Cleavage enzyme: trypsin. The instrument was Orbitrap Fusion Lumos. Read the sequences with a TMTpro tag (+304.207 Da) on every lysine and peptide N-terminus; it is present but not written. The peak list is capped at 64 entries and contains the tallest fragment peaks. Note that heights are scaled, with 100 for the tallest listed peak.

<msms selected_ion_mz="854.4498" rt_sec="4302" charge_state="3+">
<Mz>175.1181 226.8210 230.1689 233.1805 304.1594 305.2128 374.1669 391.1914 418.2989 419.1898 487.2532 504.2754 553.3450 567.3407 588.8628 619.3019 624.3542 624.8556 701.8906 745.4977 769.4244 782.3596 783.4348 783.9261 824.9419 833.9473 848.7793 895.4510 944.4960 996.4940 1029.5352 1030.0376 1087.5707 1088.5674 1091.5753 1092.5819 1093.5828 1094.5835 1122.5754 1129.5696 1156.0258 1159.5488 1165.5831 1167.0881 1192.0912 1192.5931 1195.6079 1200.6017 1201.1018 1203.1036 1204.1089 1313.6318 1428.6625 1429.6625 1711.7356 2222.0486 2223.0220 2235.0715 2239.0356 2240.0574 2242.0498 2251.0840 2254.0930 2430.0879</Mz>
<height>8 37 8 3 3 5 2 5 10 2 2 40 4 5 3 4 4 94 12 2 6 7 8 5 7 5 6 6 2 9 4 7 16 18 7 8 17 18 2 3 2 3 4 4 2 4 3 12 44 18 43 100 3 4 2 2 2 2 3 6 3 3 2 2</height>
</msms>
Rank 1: LKD(-18.01)GEDPGYTLYDLSER
Conf.: 55%
Lower-ranked matches: LKDGE(-18.01)DPGYTLYDLSER [30%]
The fragments leave the site open.
Observed mass: 2560.328 Da
Matched peaks (top candidate):
175.1181,y1
304.1594,y2
391.1914,y3
504.2754,y4
619.3019,y5
782.3596,y6
895.4510,y7
996.4940,y8
1159.5488,y9
1313.6318,y11
1428.6625,y12
1711.7356,y15
418.2989,b1
567.3407,b5(2+)
624.8556,b6(2+)
701.8906,b8(2+)
833.9473,b10(2+)
1029.5352,b13(2+)
374.1669,y3-NH3
487.2532,y4-NH3
824.9419,b10-H2O(2+)
848.7793,prec-NH3(3+)
419.1898,internal PGYT
305.2128,intact tag
1030.0376,b13(2+)+i
1429.6625,y12+i